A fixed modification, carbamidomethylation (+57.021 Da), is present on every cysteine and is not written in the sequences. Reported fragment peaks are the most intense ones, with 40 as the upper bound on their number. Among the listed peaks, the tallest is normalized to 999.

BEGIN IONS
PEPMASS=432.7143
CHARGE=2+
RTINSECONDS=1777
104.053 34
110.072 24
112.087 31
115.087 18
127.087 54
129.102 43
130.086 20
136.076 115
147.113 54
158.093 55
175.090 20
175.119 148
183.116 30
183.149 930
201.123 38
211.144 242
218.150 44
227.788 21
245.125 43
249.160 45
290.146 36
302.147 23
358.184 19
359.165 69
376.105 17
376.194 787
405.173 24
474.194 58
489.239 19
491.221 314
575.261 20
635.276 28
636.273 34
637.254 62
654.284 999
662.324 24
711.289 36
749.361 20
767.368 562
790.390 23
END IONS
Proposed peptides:
1) PLYDGGSR (good, 90%)
Modified residues: none
Observed mass: 863.414 Da
Fragment assignments: 112.09: imm(R-NH3); 136.08: imm(Y); 158.09: y1-NH3; 175.12: y1; 183.15: a2; 211.14: b2; 245.13: y2-NH3; 302.15: y3-NH3; 358.18: y4-H2O; 359.17: y4-NH3; 376.19: y4; 474.19: y5-NH3; 489.24: b4; 491.22: y5; 636.27: y6-H2O; 637.25: y6-NH3; 654.28: y6; 749.36: y7-H2O; 767.37: y7

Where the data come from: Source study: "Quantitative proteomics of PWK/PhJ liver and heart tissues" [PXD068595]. Organism: Mus musculus. Study of the PWK/PhJ mouse as a model of diet-induced steatohepatitis with cardiac dysfunction. Male and female mice housed at thermoneutral or room temperature were fed chow or Western diet, and liver and heart tissues were profiled by label-free proteomics. Recorded for this sample: strain: PWK/PhJ; material: heart. Digested with trypsin. Instrument: Orbitrap Exploris 480; fragmentation: HCD.